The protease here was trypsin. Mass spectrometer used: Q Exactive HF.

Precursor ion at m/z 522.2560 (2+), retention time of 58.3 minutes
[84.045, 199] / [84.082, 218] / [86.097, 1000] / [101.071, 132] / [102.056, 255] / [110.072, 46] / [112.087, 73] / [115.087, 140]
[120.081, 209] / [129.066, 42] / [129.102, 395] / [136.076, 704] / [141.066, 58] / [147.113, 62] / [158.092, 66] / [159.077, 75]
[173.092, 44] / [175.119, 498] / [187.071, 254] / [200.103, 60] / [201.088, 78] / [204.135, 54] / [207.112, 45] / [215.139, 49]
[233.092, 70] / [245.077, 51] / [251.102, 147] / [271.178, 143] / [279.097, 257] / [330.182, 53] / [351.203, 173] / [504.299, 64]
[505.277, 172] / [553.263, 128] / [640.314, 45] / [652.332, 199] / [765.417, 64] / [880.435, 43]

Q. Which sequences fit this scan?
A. YDIVSDFGK
ID confidence: confident
Close rivals: none found

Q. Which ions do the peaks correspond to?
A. 147.11 y_1, 204.14 y_2, 351.20 y_3, 553.26 y_5, 652.33 y_6, 765.42 y_7, 880.44 y_8, 279.10 b_2, 129.10 y_1-H2O, 251.10 a_2, 84.08 imm K-NH3, 86.10 imm L/I, 120.08 imm F, 136.08 imm Y